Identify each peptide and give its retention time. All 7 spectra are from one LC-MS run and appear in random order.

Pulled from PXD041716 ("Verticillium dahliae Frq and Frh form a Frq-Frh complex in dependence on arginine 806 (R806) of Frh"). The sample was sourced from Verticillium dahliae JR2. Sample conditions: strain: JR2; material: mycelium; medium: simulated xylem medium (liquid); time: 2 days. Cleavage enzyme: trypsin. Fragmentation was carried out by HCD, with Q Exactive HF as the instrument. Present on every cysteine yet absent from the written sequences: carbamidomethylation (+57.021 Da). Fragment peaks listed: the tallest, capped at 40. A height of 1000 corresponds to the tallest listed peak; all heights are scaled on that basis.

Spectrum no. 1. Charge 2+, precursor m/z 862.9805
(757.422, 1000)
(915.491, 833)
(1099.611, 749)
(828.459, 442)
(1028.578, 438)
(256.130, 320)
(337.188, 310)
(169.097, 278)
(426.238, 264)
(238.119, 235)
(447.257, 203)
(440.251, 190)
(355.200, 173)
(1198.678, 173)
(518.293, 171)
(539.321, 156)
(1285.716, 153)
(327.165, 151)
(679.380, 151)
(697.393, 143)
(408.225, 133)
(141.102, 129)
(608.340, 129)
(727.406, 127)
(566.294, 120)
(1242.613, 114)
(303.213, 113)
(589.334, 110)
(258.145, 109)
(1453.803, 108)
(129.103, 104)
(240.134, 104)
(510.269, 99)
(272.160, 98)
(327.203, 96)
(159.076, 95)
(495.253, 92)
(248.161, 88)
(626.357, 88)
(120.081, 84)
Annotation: 248.161 -> y(2), 447.257 -> y(4), 518.293 -> y(5), 589.334 -> y(6), 757.422 -> y(8), 828.459 -> y(9), 915.491 -> y(10), 1028.578 -> y(11), 1099.611 -> y(12), 1198.678 -> y(13), 1285.716 -> y(14), 1453.803 -> y(16), 727.406 -> y(16) 2+, 159.076 -> b(2), 272.160 -> b(3), 440.251 -> b(5), 626.357 -> b(7), 697.393 -> b(8), 129.103 -> y(1)-H2O, 608.340 -> b(7)-H2O, 679.380 -> b(8)-H2O, 141.102 -> int PA-CO, 169.097 -> int PA, 238.119 -> int PAS-H2O, 240.134 -> int APA, 256.130 -> int PAS, 258.145 -> int ASV, 327.165 -> int SAPA, 355.200 -> int PASV, 426.238 -> int PASVA, 510.269 -> int PAAAAQ, 539.321 -> int PASVAL
Rank 1: TGLPASVALSAPAAAAQTK
Chance of being right: 0.99
Eluted at 46.8 min

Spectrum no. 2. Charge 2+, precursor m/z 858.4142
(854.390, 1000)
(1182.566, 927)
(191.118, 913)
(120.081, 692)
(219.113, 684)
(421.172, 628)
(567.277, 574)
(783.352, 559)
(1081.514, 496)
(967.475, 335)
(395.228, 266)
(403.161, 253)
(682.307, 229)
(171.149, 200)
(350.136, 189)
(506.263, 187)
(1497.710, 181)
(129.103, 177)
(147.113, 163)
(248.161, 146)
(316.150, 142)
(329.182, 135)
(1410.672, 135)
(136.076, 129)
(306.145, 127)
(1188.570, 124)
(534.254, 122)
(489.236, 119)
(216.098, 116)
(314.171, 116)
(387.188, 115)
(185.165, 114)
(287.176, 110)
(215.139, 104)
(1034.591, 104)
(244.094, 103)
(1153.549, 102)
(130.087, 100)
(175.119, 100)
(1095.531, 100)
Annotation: 147.113 -> y(1), 248.161 -> y(2), 395.228 -> y(3), 567.277 -> y(5), 682.307 -> y(6), 783.352 -> y(7), 854.390 -> y(8), 967.475 -> y(9), 1081.514 -> y(10), 1182.566 -> y(11), 1410.672 -> y(13), 1497.710 -> y(14), 219.113 -> b(2), 306.145 -> b(3), 421.172 -> b(4), 534.254 -> b(5), 129.103 -> y(1)-H2O, 130.087 -> y(1)-NH3, 403.161 -> b(4)-H2O, 191.118 -> a(2), 506.263 -> a(5), 215.139 -> int IT, 216.098 -> int TN, 316.150 -> int SDI, 329.182 -> int ITN, 350.136 -> int FSD, 120.081 -> Imm-F
Rank 1: AFSDITNLATDGDFTK
Chance of being right: 0.99
Eluted at 60.7 min

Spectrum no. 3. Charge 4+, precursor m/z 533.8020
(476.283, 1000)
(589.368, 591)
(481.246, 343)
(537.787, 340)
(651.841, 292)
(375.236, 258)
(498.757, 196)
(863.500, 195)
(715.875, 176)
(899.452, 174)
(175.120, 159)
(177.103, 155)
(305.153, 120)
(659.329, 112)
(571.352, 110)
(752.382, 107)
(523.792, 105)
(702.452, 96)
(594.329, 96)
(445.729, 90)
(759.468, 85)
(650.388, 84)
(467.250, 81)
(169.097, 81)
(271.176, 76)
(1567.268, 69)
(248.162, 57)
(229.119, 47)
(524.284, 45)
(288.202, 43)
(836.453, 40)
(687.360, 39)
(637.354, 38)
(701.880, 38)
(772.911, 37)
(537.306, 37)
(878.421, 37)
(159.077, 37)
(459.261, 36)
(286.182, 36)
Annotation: 175.120 -> y(1), 288.202 -> y(2), 375.236 -> y(3), 476.283 -> y(4), 589.368 -> y(5), 702.452 -> y(6), 759.468 -> y(7), 445.729 -> b(9) 2+, 481.246 -> b(10) 2+, 537.787 -> b(11) 2+, 594.329 -> b(12) 2+, 651.841 -> b(13) 2+, 687.360 -> b(14) 2+, 715.875 -> b(15) 2+, 271.176 -> y(2)-NH3, 459.261 -> y(4)-NH3, 571.352 -> y(5)-H2O, 286.182 -> y(5)-H2O 2+, 229.119 -> int ID
Rank 1: KAGVDHGPQALIDAGLLTSLR
Chance of being right: 0.99
Eluted at 56.7 min

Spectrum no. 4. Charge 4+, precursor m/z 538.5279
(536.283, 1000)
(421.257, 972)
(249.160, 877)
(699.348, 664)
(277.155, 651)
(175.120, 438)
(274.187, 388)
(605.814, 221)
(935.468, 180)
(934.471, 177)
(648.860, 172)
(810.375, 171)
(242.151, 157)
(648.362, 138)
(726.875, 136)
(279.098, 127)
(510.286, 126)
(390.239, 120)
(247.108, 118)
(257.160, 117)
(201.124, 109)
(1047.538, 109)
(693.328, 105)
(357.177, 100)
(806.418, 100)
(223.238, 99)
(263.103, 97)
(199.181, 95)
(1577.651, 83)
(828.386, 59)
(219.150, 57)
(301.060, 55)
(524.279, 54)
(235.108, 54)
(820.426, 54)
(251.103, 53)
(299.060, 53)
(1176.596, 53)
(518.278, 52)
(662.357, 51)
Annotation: 175.120 -> y(1), 274.187 -> y(2), 421.257 -> y(3), 536.283 -> y(4), 699.348 -> y(5), 828.386 -> y(6), 277.155 -> b(2), 390.239 -> b(3), 605.814 -> b(11) 2+, 662.357 -> b(12) 2+, 726.875 -> b(13) 2+, 257.160 -> y(2)-NH3, 518.278 -> y(4)-H2O, 810.375 -> y(6)-H2O, 249.160 -> a(2), 235.108 -> int DF-CO, 242.151 -> int LQ, 251.103 -> int YD-CO, 263.103 -> int DF, 279.098 -> int YD, 357.177 -> int LQD
Rank 1: YLLQDKPHGTGIEYDFVR
Chance of being right: 0.99
Eluted at 43.7 min

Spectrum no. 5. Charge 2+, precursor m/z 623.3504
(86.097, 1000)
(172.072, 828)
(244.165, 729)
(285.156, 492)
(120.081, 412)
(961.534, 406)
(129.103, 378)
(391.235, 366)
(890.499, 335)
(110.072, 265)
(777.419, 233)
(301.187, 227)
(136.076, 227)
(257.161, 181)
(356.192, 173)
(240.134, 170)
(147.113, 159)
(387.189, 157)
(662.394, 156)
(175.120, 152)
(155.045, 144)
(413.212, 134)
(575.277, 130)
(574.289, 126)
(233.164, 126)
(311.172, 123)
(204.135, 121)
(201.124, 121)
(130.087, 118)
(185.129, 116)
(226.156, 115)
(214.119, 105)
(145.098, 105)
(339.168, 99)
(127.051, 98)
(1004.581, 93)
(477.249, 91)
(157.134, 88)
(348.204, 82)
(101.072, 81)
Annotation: 147.113 -> y(1), 244.165 -> y(2), 391.235 -> y(3), 662.394 -> y(6), 777.419 -> y(7), 890.499 -> y(8), 961.534 -> y(9), 172.072 -> b(2), 285.156 -> b(3), 356.192 -> b(4), 129.103 -> y(1)-H2O, 130.087 -> y(1)-NH3, 226.156 -> y(2)-H2O, 155.045 -> b(2)-NH3, 339.168 -> b(4)-NH3, 257.161 -> a(3), 157.134 -> int IA-CO, 185.129 -> int IA, 387.189 -> int ALDS, 86.097 -> Imm-L/I, 120.081 -> Imm-F
Rank 1: GNIALDSAIFPK
Chance of being right: 0.99
Eluted at 54.4 min

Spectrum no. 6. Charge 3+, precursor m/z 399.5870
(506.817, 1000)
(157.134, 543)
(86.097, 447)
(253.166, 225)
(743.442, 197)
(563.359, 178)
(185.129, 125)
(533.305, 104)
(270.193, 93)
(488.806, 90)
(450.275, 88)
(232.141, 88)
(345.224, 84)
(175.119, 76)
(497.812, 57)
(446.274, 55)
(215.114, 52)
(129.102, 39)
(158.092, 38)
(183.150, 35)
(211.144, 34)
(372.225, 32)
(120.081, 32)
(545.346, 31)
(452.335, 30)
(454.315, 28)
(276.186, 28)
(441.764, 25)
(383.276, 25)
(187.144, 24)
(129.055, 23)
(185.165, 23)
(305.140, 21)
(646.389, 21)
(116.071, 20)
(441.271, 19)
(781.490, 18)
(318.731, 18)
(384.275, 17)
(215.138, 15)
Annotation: 175.119 -> y(1), 232.141 -> y(2), 345.224 -> y(3), 446.274 -> y(4), 533.305 -> y(5), 646.389 -> y(6), 743.442 -> y(7), 372.225 -> y(7) 2+, 450.275 -> y(8) 2+, 506.817 -> y(9) 2+, 563.359 -> y(10) 2+, 185.129 -> b(2), 454.315 -> b(4), 276.186 -> b(5) 2+, 158.092 -> y(1)-NH3, 215.114 -> y(2)-NH3, 441.271 -> y(8)-H2O 2+, 441.764 -> y(8)-NH3 2+, 497.812 -> y(9)-H2O 2+, 157.134 -> a(2), 183.150 -> int PL-CO, 187.144 -> int TL-CO, 211.144 -> int PL, 215.138 -> int TL, 270.193 -> int LR, 383.276 -> int LLR, 86.097 -> Imm-L/I
Rank 1: ALLRPLSTLGR
Chance of being right: 0.99
Eluted at 37.4 min

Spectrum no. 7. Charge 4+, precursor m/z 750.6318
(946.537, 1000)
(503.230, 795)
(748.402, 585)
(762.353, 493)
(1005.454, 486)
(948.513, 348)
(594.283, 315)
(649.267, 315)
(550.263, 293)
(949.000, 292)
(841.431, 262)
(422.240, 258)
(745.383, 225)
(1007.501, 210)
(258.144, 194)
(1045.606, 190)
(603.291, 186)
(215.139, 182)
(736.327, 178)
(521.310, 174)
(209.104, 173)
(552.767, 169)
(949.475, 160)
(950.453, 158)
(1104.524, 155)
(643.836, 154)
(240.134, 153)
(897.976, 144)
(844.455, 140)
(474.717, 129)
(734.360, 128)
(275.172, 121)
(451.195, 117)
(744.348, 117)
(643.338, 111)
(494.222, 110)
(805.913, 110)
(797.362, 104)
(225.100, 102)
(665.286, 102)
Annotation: 275.172 -> y(2), 422.240 -> y(3), 521.310 -> y(4), 946.537 -> y(8), 1045.606 -> y(9), 748.402 -> y(13) 2+, 805.913 -> y(14) 2+, 841.431 -> y(15) 2+, 897.976 -> y(16) 2+, 209.104 -> b(2), 649.267 -> b(6), 762.353 -> b(7), 474.717 -> b(8) 2+, 1005.454 -> b(9), 503.230 -> b(9) 2+, 1104.524 -> b(10), 552.767 -> b(10) 2+, 603.291 -> b(11) 2+, 258.144 -> y(2)-NH3, 744.348 -> b(7)-H2O, 494.222 -> b(9)-H2O 2+, 594.283 -> b(11)-H2O 2+, 734.360 -> a(7), 215.139 -> int TL, 225.100 -> int HS, 451.195 -> int PESH, 550.263 -> int PESHV
Rank 1: AHSHSEIWGVTLADPESHVPSQIVFQK
Chance of being right: 0.99
Eluted at 53.3 min